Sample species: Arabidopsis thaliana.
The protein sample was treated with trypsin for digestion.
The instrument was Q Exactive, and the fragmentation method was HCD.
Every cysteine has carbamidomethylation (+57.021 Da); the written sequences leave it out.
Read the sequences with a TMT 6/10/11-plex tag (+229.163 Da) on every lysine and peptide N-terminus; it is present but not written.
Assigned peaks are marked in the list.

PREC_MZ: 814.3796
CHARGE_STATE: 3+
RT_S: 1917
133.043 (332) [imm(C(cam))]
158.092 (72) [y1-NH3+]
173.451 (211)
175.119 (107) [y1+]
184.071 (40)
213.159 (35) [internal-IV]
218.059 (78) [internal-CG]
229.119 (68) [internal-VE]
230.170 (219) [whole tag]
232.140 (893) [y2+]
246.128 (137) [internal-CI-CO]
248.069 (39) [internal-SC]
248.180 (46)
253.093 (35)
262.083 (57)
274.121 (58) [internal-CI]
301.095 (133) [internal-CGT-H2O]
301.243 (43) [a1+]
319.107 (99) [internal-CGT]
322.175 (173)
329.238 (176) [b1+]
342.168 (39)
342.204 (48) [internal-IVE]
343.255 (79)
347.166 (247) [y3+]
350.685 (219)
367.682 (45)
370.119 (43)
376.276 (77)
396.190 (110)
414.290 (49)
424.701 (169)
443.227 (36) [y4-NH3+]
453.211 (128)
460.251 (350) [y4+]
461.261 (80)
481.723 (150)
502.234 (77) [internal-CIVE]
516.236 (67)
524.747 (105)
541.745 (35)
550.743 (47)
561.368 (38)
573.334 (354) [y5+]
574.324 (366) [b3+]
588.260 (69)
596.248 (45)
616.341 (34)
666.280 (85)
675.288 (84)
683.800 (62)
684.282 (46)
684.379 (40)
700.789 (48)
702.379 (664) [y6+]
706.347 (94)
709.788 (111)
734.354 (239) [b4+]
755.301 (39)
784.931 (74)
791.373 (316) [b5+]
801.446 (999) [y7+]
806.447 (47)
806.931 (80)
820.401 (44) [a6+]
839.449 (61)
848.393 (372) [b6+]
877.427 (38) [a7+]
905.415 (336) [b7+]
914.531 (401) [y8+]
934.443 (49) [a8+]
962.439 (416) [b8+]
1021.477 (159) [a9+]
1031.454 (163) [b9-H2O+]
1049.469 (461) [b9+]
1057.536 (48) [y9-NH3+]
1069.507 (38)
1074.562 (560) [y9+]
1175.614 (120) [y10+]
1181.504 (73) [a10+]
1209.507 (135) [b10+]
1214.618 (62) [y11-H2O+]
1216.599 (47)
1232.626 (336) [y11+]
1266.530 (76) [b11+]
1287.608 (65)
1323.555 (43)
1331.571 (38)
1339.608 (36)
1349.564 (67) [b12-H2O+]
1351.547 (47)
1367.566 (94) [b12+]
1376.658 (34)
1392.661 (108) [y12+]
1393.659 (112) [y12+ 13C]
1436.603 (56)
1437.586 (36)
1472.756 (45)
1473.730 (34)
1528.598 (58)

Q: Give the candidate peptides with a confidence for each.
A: VMNCGGGGSCGTCIVEILDGR
Certainty: very strong, 99%
Next best: none close

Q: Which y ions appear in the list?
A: y1, y2, y3, y4, y5, y6, y7, y8, y9, y10, y11 and y12.